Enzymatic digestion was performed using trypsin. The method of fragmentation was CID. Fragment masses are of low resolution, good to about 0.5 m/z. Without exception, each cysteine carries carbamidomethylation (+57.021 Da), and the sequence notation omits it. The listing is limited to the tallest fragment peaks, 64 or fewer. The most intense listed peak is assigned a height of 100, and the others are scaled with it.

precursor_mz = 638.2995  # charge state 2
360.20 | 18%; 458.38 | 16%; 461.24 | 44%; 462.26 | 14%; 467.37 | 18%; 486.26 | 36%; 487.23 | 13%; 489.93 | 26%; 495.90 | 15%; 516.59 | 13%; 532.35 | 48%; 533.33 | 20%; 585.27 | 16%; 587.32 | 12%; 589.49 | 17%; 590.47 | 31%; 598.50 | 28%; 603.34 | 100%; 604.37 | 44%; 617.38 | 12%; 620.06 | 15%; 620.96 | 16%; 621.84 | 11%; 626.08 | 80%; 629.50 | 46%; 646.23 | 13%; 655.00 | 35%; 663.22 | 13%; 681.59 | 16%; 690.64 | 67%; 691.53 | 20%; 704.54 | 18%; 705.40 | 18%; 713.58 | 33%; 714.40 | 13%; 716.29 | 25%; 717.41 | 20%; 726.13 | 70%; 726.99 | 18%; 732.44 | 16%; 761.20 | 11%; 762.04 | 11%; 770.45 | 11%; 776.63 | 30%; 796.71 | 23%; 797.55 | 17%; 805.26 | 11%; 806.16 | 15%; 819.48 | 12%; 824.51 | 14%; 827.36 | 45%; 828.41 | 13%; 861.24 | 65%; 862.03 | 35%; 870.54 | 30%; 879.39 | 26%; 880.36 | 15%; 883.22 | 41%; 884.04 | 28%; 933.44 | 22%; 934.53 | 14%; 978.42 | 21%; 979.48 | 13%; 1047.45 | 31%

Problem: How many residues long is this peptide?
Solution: Peptide length = 11 residues.

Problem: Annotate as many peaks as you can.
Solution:
mz,ion
726.13,y6
629.50,precursor-H2O(2+)
827.36,y7
655.00,y5
1047.45,y9
726.99,y6 13C
495.90,y8(2+)
828.41,y7 13C

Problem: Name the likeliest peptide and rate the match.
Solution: DLGYTADMVYK
Assignment confidence: 99%

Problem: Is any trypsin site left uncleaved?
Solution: The peptide contains none.